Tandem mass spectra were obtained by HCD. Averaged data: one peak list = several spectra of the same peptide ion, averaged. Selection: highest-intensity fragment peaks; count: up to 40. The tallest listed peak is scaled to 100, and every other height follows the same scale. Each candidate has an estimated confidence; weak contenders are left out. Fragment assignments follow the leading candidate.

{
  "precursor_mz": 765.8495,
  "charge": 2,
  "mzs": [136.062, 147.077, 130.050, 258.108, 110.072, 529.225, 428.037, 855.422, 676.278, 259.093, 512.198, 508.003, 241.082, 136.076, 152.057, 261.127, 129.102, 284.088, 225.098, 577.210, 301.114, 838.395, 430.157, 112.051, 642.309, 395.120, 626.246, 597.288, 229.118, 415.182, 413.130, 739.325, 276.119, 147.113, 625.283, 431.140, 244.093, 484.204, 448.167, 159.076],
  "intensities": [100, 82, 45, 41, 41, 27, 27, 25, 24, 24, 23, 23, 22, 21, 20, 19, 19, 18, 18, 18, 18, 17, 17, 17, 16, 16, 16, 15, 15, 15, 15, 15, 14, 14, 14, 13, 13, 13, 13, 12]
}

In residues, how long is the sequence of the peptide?
The peptide has 14 residues.

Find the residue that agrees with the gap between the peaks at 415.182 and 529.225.
The residue mass of asparagine (N) is 114.043, which matches the gap of 114.043.

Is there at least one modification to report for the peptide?
Yes, it has deamidation on N12.

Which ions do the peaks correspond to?
147.077 -> y1 +Q; 276.119 -> y2 +E; 448.167 -> y4 +GN(deam); 577.210 -> y5 +E; 676.278 -> y6 +V; 415.182 -> b4; 529.225 -> b5 +N; 642.309 -> b6 +I; 855.422 -> b8 +NV; 130.050 -> y1-NH3; 258.108 -> y2-H2O; 259.093 -> y2-NH3; 430.157 -> y4-H2O; 431.140 -> y4-NH3; 512.198 -> b5-NH3; 625.283 -> b6-NH3; 739.325 -> b7-NH3; 838.395 -> b8-NH3; 229.118 -> int. VE

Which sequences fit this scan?
LGEDNINVVEGN(deam)EQ - 0.99